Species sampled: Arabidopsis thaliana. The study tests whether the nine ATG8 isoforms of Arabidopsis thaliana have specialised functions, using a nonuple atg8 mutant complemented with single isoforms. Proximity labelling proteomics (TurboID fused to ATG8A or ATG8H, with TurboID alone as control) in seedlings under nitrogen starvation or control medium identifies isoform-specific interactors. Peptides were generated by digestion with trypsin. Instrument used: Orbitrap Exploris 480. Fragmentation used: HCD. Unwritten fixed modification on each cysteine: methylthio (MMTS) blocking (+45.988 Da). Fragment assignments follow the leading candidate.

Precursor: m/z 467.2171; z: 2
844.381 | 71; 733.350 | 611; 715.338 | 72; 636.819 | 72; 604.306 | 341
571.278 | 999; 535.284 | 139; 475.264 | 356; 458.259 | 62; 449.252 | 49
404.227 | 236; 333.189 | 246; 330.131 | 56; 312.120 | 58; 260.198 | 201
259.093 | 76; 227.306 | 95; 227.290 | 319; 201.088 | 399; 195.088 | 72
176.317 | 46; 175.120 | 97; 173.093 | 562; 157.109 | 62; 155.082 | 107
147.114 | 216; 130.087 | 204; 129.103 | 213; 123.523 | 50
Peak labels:
175.120 → y1+
333.189 → y3+
404.227 → y4+
475.264 → y5+
604.306 → y6+
733.350 → y7+
201.088 → b2+
330.131 → b3+
157.109 → y1-H2O+
715.338 → y7-H2O+
844.381 → y8-H2O+
312.120 → b3-H2O+
173.093 → a2+
259.093 → int EE
Likeliest peptide: AEEEAAGTR
Assignment confidence: 99%
Also possible: nothing close
PTMs: none
Theoretical neutral mass: 932.4199 Da
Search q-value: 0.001
Observed mass: 932.420 Da